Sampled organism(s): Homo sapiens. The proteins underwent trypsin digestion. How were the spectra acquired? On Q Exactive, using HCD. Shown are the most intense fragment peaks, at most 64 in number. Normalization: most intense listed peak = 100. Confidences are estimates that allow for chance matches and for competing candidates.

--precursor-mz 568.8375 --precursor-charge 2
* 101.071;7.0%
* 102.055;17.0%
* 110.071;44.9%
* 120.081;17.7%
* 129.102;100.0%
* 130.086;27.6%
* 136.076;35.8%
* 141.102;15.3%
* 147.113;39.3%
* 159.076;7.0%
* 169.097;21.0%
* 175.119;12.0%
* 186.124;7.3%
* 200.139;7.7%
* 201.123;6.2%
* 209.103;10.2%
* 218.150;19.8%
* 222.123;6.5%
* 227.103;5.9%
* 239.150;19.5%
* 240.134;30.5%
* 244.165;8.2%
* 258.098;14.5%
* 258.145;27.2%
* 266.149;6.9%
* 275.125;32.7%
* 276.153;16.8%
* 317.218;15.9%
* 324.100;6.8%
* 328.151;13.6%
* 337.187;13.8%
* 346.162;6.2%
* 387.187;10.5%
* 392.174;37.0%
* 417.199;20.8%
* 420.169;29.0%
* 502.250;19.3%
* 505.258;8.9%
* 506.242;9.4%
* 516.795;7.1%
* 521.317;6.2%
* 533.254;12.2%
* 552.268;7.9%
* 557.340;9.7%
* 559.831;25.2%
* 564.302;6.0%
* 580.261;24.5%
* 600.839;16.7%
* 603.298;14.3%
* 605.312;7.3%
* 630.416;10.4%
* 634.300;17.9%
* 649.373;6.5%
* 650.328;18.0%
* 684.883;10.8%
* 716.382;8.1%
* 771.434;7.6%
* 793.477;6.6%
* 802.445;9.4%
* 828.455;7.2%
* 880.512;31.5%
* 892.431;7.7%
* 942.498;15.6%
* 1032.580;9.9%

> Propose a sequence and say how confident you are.
QKSYTLVVAK
Estimated probability: 99%

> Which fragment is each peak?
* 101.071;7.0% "a1"
* 102.055;17.0% "?"
* 110.071;44.9% "?"
* 120.081;17.7% "?"
* 129.102;100.0% "y1-18"
* 130.086;27.6% "y1-17"
* 136.076;35.8% "immonium Y"
* 141.102;15.3% "?"
* 147.113;39.3% "y1"
* 159.076;7.0% "?"
* 169.097;21.0% "?"
* 175.119;12.0% "?"
* 186.124;7.3% "?"
* 200.139;7.7% "y2-18"
* 201.123;6.2% "y2-17"
* 209.103;10.2% "?"
* 218.150;19.8% "y2"
* 222.123;6.5% "?"
* 227.103;5.9% "?"
* 239.150;19.5% "b2-18"
* 240.134;30.5% "b2-17"
* 244.165;8.2% "?"
* 258.098;14.5% "?"
* 258.145;27.2% "?"
* 266.149;6.9% "?"
* 275.125;32.7% "?"
* 276.153;16.8% "?"
* 317.218;15.9% "y3"
* 324.100;6.8% "?"
* 328.151;13.6% "?"
* 337.187;13.8% "?"
* 346.162;6.2% "?"
* 387.187;10.5% "?"
* 392.174;37.0% "?"
* 417.199;20.8% "?"
* 420.169;29.0% "?"
* 502.250;19.3% "?"
* 505.258;8.9% "?"
* 506.242;9.4% "?"
* 516.795;7.1% "?"
* 521.317;6.2% "?"
* 533.254;12.2% "?"
* 552.268;7.9% "?"
* 557.340;9.7% "?"
* 559.831;25.2% "prec-18^2+"
* 564.302;6.0% "?"
* 580.261;24.5% "?"
* 600.839;16.7% "?"
* 603.298;14.3% "?"
* 605.312;7.3% "?"
* 630.416;10.4% "y6"
* 634.300;17.9% "?"
* 649.373;6.5% "?"
* 650.328;18.0% "?"
* 684.883;10.8% "?"
* 716.382;8.1% "?"
* 771.434;7.6% "?"
* 793.477;6.6% "y7"
* 802.445;9.4% "b7-18"
* 828.455;7.2% "?"
* 880.512;31.5% "y8"
* 892.431;7.7% "?"
* 942.498;15.6% "?"
* 1032.580;9.9% "?"

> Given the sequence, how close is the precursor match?
The error is +0.3 ppm, given a calculated m/z of 568.8373.